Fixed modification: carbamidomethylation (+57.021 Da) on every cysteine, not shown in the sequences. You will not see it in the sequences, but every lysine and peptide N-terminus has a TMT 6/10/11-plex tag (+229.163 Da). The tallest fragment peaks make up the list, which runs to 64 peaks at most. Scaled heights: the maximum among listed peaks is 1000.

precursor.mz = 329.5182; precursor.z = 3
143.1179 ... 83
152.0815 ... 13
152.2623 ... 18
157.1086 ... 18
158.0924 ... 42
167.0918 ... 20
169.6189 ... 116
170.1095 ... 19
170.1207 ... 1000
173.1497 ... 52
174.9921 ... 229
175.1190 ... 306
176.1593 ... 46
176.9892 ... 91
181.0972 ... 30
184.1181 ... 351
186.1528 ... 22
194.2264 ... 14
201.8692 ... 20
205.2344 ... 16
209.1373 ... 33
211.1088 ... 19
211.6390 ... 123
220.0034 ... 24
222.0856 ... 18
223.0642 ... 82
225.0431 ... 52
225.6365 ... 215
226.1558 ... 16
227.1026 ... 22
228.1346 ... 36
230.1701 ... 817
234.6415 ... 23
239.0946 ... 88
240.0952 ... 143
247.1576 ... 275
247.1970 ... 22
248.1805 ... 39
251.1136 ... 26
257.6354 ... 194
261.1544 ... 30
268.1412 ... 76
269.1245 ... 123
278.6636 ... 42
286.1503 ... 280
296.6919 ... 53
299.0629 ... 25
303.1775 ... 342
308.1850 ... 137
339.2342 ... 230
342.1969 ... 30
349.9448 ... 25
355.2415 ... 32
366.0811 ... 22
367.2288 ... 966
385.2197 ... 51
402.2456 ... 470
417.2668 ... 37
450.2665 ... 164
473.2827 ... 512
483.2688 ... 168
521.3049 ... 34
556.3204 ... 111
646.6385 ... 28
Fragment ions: 175.1190: y1; 402.2456: y4; 473.2827: y5; 367.2288: b1; 184.1181: b1 2+; 257.6354: b2 2+; 157.1086: y1-H2O; 158.0924: y1-NH3; 385.2197: y4-NH3; 556.3204: y6-CH4SO; 450.2665: b2-CH4SO; 521.3049: b3-CH4SO; 339.2342: a1; 308.1850: precursor-CH4SO 3+; 228.1346: internal AGV; 230.1701: cleaved tag
Top hit: HM[Oxidation]AAGVR
Match confidence: 0.85
PTMs: oxidation on M2
Molecular formula: C38[13C]4H72N13[15N]O11S
Calculated mass: 985.5330 Da
Bond coverage: 4 of 6
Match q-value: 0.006
Residues whose order the peaks leave open: A4-V6

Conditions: Organism(s): Homo sapiens. Conditions of this sample: material: lung tissue; clinical group: never-smoker lung adenocarcinoma without EGFR or ALK alteration; extract: tryptic peptides, high-pH reversed-phase fraction, global proteome; fraction: 15. The digesting enzyme was trypsin. Measured on Q Exactive (HCD).